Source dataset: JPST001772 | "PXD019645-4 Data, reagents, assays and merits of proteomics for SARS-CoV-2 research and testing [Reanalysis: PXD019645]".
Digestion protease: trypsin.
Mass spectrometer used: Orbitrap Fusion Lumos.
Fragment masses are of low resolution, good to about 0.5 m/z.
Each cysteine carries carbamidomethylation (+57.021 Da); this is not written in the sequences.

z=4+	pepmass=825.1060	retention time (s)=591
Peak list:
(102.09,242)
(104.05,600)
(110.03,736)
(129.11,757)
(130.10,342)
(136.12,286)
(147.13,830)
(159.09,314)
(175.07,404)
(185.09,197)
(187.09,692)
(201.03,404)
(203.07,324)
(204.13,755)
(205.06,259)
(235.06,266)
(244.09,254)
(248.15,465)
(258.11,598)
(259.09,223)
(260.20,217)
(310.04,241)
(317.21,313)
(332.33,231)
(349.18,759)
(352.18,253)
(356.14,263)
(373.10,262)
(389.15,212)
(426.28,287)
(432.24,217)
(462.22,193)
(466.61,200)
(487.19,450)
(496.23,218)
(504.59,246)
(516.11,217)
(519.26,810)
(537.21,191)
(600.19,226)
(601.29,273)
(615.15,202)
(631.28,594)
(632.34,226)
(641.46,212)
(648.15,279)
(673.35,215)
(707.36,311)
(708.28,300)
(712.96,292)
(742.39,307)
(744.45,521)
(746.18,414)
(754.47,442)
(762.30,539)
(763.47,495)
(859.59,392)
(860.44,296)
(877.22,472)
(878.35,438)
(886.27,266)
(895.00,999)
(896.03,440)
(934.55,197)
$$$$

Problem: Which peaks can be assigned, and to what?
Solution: 104.05 immonium M, 110.03 immonium H, 129.11 y1-H2O, 147.13 y1, 248.15 y2, 349.18 y3, 356.14 b3-H2O, 462.22 y4, 504.59 b8++, 519.26 y5, 600.19 b5-NH3, 648.15 y6, 707.36 b19+++ or y20+++, 746.18 b6, 762.30 y7, 859.59 y16++, 877.22 b7, 895.00 y17++, 934.55 b17++

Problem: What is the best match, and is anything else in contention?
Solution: MKNNEEMMIGEAMAETGHDGETENEGITTK
Estimated confidence: secure

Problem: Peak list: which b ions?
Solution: b6, b7, b8 and b17.

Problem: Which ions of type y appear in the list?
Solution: y1, y2, y3, y4, y5, y6, y7, y16 and y17.

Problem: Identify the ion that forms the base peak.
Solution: The ion observed at m/z 895.00 is y17++. It represents the last 17 residues (AETGHDGETENEGITTK), charge 2+.

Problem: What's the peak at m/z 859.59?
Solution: You are looking at y16++ at m/z 859.59, which corresponds to the last 16 residues (ETGHDGETENEGITTK), charge 2+.